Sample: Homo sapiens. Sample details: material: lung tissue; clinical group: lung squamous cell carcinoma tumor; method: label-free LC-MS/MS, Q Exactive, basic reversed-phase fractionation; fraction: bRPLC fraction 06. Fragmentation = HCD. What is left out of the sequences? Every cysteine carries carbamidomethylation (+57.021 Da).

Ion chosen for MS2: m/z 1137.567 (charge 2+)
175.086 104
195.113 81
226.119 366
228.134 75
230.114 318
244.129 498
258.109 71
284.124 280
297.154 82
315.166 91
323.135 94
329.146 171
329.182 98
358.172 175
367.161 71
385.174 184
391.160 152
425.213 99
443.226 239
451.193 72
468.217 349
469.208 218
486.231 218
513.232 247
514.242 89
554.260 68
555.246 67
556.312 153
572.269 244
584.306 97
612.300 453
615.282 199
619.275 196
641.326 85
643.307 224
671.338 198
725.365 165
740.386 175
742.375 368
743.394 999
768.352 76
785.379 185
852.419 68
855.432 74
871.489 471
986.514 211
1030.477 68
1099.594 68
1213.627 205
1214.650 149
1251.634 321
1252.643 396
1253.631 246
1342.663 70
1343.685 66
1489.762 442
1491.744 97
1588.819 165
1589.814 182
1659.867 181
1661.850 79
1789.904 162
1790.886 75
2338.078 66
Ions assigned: 743.394 (y7); 871.489 (y8 +K); 986.514 (y9 +D); 1099.594 (y10 +L); 1489.762 (y13 +FEN); 1588.819 (y14 +V); 1659.867 (y15 +A); 358.172 (b3 +(+43.01)-ADK); 486.231 (b4 +Q); 785.379 (b7 +EAV); 468.217 (b4-H2O); 469.208 (b4-NH3); 768.352 (b7-NH3); 284.124 (int(PGE)); 329.146 (int(QEA)); 329.182 (int(TQV)); 385.174 (int(PGET)); 391.160 (int(FEN)); 513.232 (int(PGETQ)); 612.300 (int(PGETQV)); 1589.814 (y14 isotope)
Match: (+43.01)-ADKQEAVFENLDKPGETQVI, probability 95%
Chemical formula: C98H156N26O36 | Theoretical neutral mass: 2273.1176 Da | Share of listed intensity explained: 45% | Bond coverage: 9 of 19 | Taxon: Homo sapiens | Neutral mass: 2273.119 Da | Order not fixed by the main ion series: A1-K3, F8-N10, P14-I20